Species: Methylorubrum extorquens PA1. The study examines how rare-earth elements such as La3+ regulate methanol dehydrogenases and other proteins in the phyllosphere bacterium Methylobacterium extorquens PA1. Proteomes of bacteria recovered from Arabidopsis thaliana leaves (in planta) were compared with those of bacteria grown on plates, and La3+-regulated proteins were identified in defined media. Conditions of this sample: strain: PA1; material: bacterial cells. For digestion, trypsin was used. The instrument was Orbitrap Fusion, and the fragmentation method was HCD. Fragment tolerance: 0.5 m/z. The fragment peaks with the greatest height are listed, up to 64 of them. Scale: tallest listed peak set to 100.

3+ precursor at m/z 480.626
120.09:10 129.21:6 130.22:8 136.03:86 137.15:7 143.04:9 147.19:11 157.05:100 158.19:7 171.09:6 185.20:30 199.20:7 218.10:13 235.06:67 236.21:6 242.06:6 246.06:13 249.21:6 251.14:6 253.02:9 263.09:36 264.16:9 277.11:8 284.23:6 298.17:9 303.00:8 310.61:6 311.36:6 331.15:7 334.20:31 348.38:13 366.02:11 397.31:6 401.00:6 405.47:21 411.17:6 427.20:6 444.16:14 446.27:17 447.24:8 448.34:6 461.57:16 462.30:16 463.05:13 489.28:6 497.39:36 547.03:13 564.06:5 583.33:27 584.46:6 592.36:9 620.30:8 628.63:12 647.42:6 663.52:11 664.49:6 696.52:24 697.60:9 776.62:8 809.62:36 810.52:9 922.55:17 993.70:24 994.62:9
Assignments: 147.19: y1 +K, 218.10: y2 +A, 446.27: y4 +DI, 583.33: y5 +H, 696.52: y6 +L, 809.62: y7 +L, 405.47: y7 2+, 922.55: y8 +I, 993.70: y9 +A, 497.39: y9 2+, 547.03: y10 2+ +V, 628.63: y11 2+ +Y, 185.20: b2 +AL, 348.38: b3 +Y, 647.42: b12 2+, 129.21: y1-H2O, 130.22: y1-NH3, 157.05: a2, 136.03: imm(Y), 584.46: y5 isotope, 697.60: y6 isotope, 810.52: y7 isotope
Potential peptides:
1. ALYVAILLHDIAK [99%]
Modifications: none; Molecular formula: C69H114N16O17; Monoisotopic mass: 1438.8548 Da; Cleavages seen: 10 of 12; Protein: Bifunctional uridylyltransferase/uridylyl-removing enzyme (glnD, A0AAX3WG94); Species: Methylorubrum extorquens; Precursor neutral mass: 1438.856 Da